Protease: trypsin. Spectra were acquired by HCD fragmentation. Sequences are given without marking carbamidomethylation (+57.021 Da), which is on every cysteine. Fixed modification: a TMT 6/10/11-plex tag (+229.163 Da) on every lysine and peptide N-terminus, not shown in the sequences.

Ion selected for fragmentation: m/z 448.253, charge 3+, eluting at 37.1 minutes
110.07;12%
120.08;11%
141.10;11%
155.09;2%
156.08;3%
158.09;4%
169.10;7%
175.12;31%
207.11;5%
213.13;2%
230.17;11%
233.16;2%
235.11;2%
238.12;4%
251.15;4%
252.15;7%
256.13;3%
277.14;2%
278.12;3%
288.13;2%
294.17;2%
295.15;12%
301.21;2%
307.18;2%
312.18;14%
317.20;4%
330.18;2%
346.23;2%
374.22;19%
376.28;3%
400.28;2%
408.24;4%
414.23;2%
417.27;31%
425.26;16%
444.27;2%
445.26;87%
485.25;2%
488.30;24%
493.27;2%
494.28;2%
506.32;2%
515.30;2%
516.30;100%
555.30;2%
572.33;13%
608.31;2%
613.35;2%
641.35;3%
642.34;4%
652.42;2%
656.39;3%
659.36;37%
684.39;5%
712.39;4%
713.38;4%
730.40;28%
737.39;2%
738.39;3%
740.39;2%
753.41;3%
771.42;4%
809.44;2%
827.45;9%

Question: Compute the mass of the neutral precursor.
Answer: Computed: 1341.737 Da. Method: (m/z − 1.00728) × 3.

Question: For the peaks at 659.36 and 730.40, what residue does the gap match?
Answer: The residue mass of alanine (A) is 71.04, which matches the gap of 71.04.

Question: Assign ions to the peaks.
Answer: y1 +R 175.12; y2 +H 312.18; y3 +L 425.26; y3++ 213.13; y4 +F 572.33; y5 +S 659.36; y5++ 330.18; y6 +A 730.40; y7 +P 827.45; y7++ 414.23; b1 +S 317.20; b2 +G 374.22; b3 +A 445.26; b4 +A 516.30; b5 +P 613.35; b6 +A 684.39; b7 +S 771.42; y1-NH3 158.09; y2-H2O 294.17; y2-NH3 295.15; y3-NH3 408.24; y4-NH3 555.30; y5-H2O 641.35; y5-NH3 642.34; y6-H2O 712.39; y7-H2O 809.44; b7-H2O 753.41; a2 346.23; a3 417.27; a4 488.30; a6 656.39; internal AP-CO 141.10; internal AP 169.10; internal SF-CO 207.11; internal SF 235.11; internal PAS-H2O 238.12; internal LH 251.15; internal PAS 256.13; internal SFLH 485.25; immonium H 110.07; immonium F 120.08; cleaved tag 230.17

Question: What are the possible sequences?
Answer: SGAAPASFLHR (prob. 99%)

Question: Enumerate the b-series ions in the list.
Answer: b1, b2, b3, b4, b5, b6 and b7.

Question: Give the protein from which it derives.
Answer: Inactive hydroxysteroid dehydrogenase-like protein 1 (Hsdl1, Q8BTX9, Mus musculus), residues 254 to 264.

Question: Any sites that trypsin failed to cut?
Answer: There are none.